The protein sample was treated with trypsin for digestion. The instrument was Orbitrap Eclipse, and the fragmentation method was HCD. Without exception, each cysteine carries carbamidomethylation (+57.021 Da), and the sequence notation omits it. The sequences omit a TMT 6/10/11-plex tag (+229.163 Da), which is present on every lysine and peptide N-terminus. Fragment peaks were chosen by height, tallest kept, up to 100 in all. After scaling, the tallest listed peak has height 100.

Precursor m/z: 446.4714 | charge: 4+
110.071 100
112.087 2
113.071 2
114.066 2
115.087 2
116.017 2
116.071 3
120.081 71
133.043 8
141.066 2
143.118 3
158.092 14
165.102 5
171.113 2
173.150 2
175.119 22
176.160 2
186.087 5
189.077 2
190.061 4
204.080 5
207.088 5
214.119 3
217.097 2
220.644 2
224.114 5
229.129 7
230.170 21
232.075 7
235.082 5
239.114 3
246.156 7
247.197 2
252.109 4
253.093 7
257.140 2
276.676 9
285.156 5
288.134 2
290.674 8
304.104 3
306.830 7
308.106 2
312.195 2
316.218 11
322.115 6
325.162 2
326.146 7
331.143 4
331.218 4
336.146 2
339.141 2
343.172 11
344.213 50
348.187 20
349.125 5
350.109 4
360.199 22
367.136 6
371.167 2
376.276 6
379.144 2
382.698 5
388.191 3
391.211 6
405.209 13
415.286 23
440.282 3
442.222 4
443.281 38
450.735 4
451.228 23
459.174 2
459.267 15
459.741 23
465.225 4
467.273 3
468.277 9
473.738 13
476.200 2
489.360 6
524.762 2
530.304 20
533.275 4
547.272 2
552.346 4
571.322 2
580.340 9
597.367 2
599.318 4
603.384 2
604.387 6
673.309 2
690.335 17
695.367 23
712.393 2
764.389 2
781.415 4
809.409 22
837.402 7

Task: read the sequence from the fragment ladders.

The precursor at m/z 446.4714, charge 4+, has a neutral mass of 1781.856 Da.

Reading the y ions from the C-terminus, with water plus a proton (19.018) as the start:
y1 175.119: +156.101 = R
y2 246.156: +71.037 = A
y3 360.199: +114.043 = N
y4 459.267: +99.068 = V
y5 530.304: +71.037 = A
y6 690.335: +160.031 = C(+57.02)
y7 837.402: +147.067 = F
The gap from the last y ion to the whole peptide (MH+) is 945.46, which corresponds to an unread stretch

b series, read from the N-terminus, beginning at a proton (1.007):
b1 344.213: +343.206 = N with the terminal +229.16
b2 443.281: +99.068 = V
b3 580.340: +137.059 = H
b4 695.367: +115.027 = D
b5 809.409: +114.042 = N

The complement of y 837.402 lies 137.06 from b 809.409: H

Peptide match NVHDNHFCAVNAR; calc. mass 1781.858 Da.

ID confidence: 99%
Annotation:
immonium H: 110.071
immonium R-NH3: 112.087
immonium F: 120.081
immonium C(cam): 133.043
internal-AV-CO: 143.118
y1-NH3: 158.092
internal-AV: 171.113
y1: 175.119
internal-NA: 186.087
internal-CA-CO: 204.080
internal-VN: 214.119
internal-NH-CO: 224.114
y2-NH3: 229.129
tag ion: 230.170
internal-CA: 232.075
y2: 246.156
internal-NH: 252.109
internal-HD: 253.093
y5-NH3++: 257.140
internal-AVN: 285.156
b3++: 290.674
internal-FC: 308.106
a1: 316.218
internal-CAV: 331.143
y3-NH3: 343.172
b1: 344.213
b4++: 348.187
y3: 360.199
internal-HDN: 367.136
internal-FCA: 379.144
b5++: 405.209
a2: 415.286
b2: 443.281
y4: 459.267
b6-NH3++: 465.225
b6++: 473.738
y5: 530.304
b7++: 547.272
a3: 552.346
b3: 580.340
y6-NH3: 673.309
y6: 690.335
b4: 695.367
a5: 781.415
b5: 809.409
y7: 837.402